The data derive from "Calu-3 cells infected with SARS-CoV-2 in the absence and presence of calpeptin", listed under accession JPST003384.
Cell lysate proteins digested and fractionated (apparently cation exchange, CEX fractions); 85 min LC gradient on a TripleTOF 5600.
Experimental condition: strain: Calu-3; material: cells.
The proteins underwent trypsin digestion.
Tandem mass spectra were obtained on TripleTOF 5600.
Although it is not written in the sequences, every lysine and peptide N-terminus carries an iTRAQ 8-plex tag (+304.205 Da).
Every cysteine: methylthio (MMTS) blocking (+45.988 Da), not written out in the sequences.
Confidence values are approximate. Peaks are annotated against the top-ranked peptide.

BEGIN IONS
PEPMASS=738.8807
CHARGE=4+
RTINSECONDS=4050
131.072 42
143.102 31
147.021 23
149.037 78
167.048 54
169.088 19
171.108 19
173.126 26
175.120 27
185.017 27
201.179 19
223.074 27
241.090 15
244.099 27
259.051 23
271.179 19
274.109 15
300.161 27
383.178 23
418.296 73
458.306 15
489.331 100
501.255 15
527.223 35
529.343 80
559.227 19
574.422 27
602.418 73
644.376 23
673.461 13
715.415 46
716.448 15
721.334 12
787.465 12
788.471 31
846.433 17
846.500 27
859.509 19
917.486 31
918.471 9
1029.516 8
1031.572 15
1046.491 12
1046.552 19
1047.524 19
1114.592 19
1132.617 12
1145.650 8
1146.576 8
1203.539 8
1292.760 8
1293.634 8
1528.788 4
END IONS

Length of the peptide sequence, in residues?
Residues: 26.

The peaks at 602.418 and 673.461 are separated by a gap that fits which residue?
The two peaks differ by 71.043; this matches alanine (A), residue mass 71.037.

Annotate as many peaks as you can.
m/z 175.120: y1 +R
m/z 458.306: y4 +GIL
m/z 529.343: y5 +A
m/z 644.376: y6 +D
m/z 715.415: y7 +A
m/z 917.486: y9 +AM
m/z 418.296: b1 +L
m/z 489.331: b2 +A
m/z 602.418: b3 +L
m/z 673.461: b4 +A
m/z 788.471: b5 +D
m/z 859.509: b6 +A
m/z 1031.572: b8 +GD
m/z 1132.617: b9 +T
m/z 271.179: y2-NH3
m/z 1029.516: y10-NH3
m/z 1114.592: b9-H2O
m/z 1528.788: b13-H2O
m/z 574.422: a3

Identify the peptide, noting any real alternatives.
  LALADAGDTVEDANFVEAMADAGILR (99%)

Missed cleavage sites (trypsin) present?
No missed sites.